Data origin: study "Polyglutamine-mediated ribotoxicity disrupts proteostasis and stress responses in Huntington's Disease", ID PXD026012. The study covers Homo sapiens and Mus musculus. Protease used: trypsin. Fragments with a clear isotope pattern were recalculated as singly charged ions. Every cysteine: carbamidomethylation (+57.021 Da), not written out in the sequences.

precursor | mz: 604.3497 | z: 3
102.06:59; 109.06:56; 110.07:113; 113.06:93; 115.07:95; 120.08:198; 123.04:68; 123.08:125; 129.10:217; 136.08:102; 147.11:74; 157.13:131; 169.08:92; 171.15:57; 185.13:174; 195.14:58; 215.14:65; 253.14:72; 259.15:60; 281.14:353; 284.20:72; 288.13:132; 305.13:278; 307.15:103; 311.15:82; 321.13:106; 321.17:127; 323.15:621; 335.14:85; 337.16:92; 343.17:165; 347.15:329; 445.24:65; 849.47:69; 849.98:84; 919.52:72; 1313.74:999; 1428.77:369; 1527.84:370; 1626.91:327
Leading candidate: LAVVDPLFGMQPIRVR [very likely]
Modifications: none
Calculated monoisotopic mass: 1810.0287 Da
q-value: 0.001
From protein: Asparagine synthetase [glutamine-hydrolyzing] (Asns, Q61024)
Species: Mus musculus
Observed mass: 1810.027 Da
Stretches of unproven order: P6-R16
Ion assignments:
* 1313.74 = y11
* 1428.77 = y12
* 1527.84 = y13
* 1626.91 = y14
* 849.47 = y15(2+)
* 185.13 = b2
* 284.20 = b3
* 157.13 = a2
* 120.08 = imm(F)